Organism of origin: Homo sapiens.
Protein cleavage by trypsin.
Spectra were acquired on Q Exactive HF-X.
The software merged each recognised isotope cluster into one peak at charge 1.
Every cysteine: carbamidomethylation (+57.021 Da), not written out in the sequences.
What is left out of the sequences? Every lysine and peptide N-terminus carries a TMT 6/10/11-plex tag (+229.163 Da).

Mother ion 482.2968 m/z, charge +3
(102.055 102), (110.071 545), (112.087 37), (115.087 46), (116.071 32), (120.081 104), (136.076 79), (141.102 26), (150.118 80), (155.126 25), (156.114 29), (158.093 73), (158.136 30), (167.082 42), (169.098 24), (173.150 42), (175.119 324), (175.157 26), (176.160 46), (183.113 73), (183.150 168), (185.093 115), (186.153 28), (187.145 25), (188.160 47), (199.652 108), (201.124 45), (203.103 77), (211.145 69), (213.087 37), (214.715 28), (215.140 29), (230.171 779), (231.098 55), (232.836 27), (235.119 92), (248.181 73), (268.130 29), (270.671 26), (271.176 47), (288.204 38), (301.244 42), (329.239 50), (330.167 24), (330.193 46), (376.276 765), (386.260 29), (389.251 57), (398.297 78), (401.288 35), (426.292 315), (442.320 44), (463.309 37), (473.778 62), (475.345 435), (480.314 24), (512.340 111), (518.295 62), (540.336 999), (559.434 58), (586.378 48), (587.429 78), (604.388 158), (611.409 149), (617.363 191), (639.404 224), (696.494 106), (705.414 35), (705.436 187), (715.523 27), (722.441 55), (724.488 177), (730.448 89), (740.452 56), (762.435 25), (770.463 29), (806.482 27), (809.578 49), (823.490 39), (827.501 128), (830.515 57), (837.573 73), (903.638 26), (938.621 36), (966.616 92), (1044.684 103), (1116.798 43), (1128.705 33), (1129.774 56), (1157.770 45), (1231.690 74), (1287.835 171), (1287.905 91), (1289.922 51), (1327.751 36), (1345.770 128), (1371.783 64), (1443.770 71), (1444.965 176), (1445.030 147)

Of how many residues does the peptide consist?
9 amino acid residues.

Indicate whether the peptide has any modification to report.
Modifications to report: none.

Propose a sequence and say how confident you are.
PVNVTTEVK 0.99

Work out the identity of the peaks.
{"102.055": "imm E", "230.171": "tag ion", "330.167": "TEV internal", "376.276": "y1", "398.297": "a2", "426.292": "b2", "475.345": "y2", "512.340": "a3", "540.336": "b3", "586.378": "y3-H2O", "604.388": "y3", "611.409": "a4", "639.404": "b4", "705.436": "y4", "722.441": "b5-H2O", "740.452": "b5", "806.482": "y5", "823.490": "b6-H2O"}

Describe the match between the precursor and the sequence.
The mass error is -1.2 ppm, as the calculated m/z is 482.2974.

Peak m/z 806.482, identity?
The peak at m/z 806.482 belongs to y5, i.e. the last 5 residues (TTEVK), charge 1+.

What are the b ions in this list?
b2, b3, b4 and b5.